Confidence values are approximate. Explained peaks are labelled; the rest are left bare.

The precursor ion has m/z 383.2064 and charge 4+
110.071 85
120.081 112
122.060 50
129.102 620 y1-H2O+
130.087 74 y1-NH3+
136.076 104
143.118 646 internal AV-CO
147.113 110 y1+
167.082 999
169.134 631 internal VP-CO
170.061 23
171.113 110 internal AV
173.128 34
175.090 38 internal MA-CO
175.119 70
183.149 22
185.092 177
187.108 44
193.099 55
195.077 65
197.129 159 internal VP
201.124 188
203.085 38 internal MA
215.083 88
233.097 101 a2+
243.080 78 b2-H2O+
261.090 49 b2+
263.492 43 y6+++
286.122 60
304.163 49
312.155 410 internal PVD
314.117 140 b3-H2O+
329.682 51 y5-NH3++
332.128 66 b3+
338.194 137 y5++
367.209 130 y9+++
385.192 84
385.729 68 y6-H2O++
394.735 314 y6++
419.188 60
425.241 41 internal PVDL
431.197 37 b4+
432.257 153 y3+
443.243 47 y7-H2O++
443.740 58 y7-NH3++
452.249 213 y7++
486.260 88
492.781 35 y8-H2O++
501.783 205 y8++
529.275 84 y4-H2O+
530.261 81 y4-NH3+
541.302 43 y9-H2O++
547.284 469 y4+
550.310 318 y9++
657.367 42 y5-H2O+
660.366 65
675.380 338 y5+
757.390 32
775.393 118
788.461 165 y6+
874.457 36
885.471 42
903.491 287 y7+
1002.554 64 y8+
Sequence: EMAVPVDLKDREK
Probability: 0.99
Other contenders: none
PTMs: none
Chemical formula: C65H112N18O22S
Calculated mass: 1528.7919 Da
Error: +3.0 ppm
Intensity explained: 71%
Organism: Toxoplasma gondii
Order not shown by the fragments: E1-M2, R11-E12

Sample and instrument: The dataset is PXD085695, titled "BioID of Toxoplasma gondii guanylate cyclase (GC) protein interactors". Biological source: Toxoplasma gondii RH. Conditions of this sample: strain: RH; material: tachyzoites (purified from human foreskin fibroblasts); treatment: biotin 160 µM; time: 18 h; medium: D10 medium on human foreskin fibroblasts; extract: streptavidin pull-down of biotinylated proteins, on-bead trypsin digest. Proteins were cut into peptides with trypsin. Spectrometer: Q Exactive.